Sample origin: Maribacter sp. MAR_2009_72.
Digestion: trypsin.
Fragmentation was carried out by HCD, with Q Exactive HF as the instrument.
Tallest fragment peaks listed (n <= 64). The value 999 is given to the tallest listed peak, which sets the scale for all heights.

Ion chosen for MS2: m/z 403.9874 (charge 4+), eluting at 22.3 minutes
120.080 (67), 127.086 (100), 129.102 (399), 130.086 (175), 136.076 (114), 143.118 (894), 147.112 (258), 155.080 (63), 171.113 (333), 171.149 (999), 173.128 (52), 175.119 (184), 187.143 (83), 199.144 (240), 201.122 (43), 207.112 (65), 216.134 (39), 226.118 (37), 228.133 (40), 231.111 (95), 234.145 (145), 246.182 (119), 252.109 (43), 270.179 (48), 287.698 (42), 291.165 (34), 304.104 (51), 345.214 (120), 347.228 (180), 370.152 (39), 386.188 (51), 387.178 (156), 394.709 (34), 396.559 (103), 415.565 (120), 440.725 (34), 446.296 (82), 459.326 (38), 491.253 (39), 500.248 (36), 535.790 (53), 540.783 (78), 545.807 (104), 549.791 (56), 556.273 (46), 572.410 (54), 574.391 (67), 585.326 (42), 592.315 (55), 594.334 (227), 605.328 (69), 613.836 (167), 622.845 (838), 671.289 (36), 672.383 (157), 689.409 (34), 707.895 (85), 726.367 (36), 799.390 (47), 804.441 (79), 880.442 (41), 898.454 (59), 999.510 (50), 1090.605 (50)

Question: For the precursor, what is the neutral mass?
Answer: It comes to 1611.920 Da, via (m/z − 1.00728) × 4.

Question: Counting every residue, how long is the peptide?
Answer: 16 residues.

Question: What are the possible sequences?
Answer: VVAVGPGTKDDKVTVK (confidence 99%)

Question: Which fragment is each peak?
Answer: 127.086 [internal GP-CO] | 129.102 [y1-H2O] | 130.086 [y1-NH3] | 143.118 [internal VA-CO] | 147.112 [y1] | 155.080 [internal GP] | 171.113 [internal VA] | 171.149 [a2] | 173.128 [internal VT-CO] | 199.144 [b2] | 201.122 [internal VT] | 228.133 [internal AVG] | 246.182 [y2] | 270.179 [b3] | 287.698 [y5²⁺] | 345.214 [y6²⁺] | 347.228 [y3] | 396.559 [y11³⁺] | 415.565 [y12³⁺] | 446.296 [y4] | 545.807 [y10²⁺] | 574.391 [y5] | 585.326 [y11-H2O²⁺] | 594.334 [y11²⁺] | 613.836 [y12-H2O²⁺] | 622.845 [y12²⁺] | 672.383 [y13²⁺] | 707.895 [y14²⁺] | 804.441 [y7] | 1090.605 [y10]

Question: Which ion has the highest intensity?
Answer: The peak at m/z 171.149 is the ion a2, which here means the first 2 residues (VV), charge 1+, minus CO.